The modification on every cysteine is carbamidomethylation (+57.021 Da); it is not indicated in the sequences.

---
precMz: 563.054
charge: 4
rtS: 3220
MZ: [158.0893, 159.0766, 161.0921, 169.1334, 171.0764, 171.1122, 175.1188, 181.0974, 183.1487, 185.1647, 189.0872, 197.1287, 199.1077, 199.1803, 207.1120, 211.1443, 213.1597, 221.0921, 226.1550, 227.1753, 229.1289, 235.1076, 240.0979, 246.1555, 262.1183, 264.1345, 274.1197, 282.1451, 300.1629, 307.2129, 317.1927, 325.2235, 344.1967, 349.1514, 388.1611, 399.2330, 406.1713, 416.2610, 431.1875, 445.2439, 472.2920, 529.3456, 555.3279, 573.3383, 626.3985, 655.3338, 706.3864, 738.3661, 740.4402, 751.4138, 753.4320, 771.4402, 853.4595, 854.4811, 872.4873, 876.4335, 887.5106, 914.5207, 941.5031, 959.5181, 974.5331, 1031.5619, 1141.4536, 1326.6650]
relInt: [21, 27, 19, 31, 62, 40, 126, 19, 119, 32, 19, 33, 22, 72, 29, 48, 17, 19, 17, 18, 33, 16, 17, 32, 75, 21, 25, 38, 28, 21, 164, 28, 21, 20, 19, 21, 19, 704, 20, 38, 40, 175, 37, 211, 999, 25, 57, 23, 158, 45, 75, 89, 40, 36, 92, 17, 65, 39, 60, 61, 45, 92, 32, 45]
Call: KPVFTPTTSTSAGSFNPIVAAR
Reliability: almost certain, 99%
Could also be: none found
Mods: none
Elemental formula: C101H161N27O31
Theoretical neutral mass: 2248.1852 Da
Intensity explained: 87%
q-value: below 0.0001
Protein match: Uncharacterized protein (SMACR_08461, A0A8S8ZEN4)
Residues: 178-199
Organism: Sordaria macrospora
Interpreted peaks: 175.1188 is y(1); 246.1555 is y(2); 317.1927 is y(3); 416.2610 is y(4); 529.3456 is y(5); 626.3985 is y(6); 740.4402 is y(7); 887.5106 is y(8); 974.5331 is y(9); 1031.5619 is y(10); 226.1550 is b(2); 325.2235 is b(3); 472.2920 is b(4); 573.3383 is b(5); 771.4402 is b(7); 872.4873 is b(8); 959.5181 is b(9); 229.1289 is y(2)-NH3; 300.1629 is y(3)-NH3; 399.2330 is y(4)-NH3; 307.2129 is b(3)-H2O; 555.3279 is b(5)-H2O; 753.4320 is b(7)-H2O; 854.4811 is b(8)-H2O; 941.5031 is b(9)-H2O; 159.0766 is int. SA; 161.0921 is int. TS-CO; 169.1334 is int. PV-CO; 171.0764 is int. TS-H2O; 171.1122 is int. VA; 181.0974 is int. TP-H2O; 183.1487 is int. PI-CO; 185.1647 is int. IV-CO; 189.0872 is int. TS; 197.1287 is int. PV; 199.1077 is int. TP; 207.1120 is int. SF-CO; 211.1443 is int. PI; 213.1597 is int. IV; 235.1076 is int. SF; 262.1183 is int. FN; 344.1967 is int. PVF; 349.1514 is int. SFN; 406.1713 is int. GSFN; 445.2439 is int. PVFT

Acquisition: Sample species: Sordaria macrospora. Experimental condition: strain: R19027 (wild type); genotype: wild type; genome: PRJNA391581; material: mycelium; time: 7 days; medium: BMM liquid medium; method: trypsin digestion, pH 8. Cleavage enzyme: trypsin.